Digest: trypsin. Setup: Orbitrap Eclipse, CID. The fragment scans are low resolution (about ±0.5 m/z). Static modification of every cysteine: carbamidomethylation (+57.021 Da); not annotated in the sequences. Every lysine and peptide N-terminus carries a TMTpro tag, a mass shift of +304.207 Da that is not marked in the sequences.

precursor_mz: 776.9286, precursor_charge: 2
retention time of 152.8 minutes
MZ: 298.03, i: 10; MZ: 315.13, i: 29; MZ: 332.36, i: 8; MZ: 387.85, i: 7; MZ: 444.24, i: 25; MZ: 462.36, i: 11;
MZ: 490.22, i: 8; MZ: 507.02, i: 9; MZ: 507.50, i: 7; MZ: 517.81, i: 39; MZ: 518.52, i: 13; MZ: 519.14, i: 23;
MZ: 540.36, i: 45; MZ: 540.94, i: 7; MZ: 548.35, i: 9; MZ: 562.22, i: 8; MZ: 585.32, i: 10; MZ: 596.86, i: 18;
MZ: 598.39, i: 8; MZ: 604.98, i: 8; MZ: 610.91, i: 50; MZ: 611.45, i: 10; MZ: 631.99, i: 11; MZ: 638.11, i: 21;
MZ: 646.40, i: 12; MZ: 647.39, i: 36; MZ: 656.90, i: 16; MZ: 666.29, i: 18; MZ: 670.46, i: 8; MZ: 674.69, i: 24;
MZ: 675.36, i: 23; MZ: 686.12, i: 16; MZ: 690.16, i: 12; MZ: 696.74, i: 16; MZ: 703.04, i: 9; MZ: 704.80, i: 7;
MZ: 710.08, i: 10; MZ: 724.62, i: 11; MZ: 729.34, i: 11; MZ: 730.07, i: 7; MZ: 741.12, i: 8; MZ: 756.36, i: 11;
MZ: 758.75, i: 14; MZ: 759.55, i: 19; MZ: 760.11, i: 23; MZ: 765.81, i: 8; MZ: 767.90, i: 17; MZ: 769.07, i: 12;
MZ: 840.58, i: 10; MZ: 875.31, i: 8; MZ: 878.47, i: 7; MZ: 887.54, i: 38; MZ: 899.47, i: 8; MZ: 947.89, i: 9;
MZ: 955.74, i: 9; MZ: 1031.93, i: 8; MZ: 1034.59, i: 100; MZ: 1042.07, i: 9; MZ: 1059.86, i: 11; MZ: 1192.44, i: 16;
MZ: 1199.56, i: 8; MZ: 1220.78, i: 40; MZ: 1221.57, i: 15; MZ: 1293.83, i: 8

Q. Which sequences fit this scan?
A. TTPAVLFWQW (prob. 0.99)

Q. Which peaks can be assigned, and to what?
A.
* 315.13 = y2-18
* 490.22 = b2-17
* 519.14 = y3
* 647.39 = a4
* 666.29 = y4
* 675.36 = b4
* 756.36 = b5-18
* 767.90 = precursor-18(2+)
* 878.47 = y6
* 887.54 = b6
* 1034.59 = b7
* 1220.78 = b8

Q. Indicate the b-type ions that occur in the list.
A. b4, b6, b7 and b8.

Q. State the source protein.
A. Sideroflexin-1 (Sfxn1, Q99JR1), residues 113 to 122.

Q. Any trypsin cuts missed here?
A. No, none.

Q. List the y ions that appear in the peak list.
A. y3, y4 and y6.